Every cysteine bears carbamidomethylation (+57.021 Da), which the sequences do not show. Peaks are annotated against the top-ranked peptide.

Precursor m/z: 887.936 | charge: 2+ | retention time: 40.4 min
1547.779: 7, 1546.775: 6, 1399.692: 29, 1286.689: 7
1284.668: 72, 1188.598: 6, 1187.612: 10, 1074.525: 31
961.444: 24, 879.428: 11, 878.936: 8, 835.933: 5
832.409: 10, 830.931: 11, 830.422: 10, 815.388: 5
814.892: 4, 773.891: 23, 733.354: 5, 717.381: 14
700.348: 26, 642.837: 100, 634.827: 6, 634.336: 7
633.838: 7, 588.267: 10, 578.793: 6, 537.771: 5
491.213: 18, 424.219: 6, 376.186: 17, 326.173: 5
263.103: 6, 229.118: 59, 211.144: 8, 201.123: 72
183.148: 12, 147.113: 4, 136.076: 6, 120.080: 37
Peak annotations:
147.11: y1+
424.22: y4+
717.38: y6+
832.41: y7+
961.44: y8+
1074.53: y9+
537.77: y9++
1187.61: y10+
1284.67: y11+
642.84: y11++
1399.69: y12+
700.35: y12++
1546.78: y13+
773.89: y13++
830.42: y14++
229.12: b2+
376.19: b3+
491.21: b4+
588.27: b5+
733.35: b13++
814.89: b14++
815.39: y7-NH3+
633.84: y11-H2O++
634.34: y11-NH3++
201.12: a2+
878.94: parent-H2O++
879.43: parent-NH3++
183.15: int. PI-CO
211.14: int. PI
263.10: int. FD
326.17: int. DPI
120.08: imm. F
136.08: imm. Y
1547.78: y13+ isotope
Peptide call: DLFDPIIEDRHGGYK (99%)
Calculated mass: 1773.8686 Da
Matched intensity: 94%
Backbone bonds with an ion: 12 of 14
Protein match: Creatine kinase B-type (CKB, P12277)
Precursor neutral mass: 1773.857 Da
Residues whose order the peaks leave open: R10-H11

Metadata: Source organism: Homo sapiens. Enzyme used for proteolysis: trypsin. Acquired with HCD fragmentation.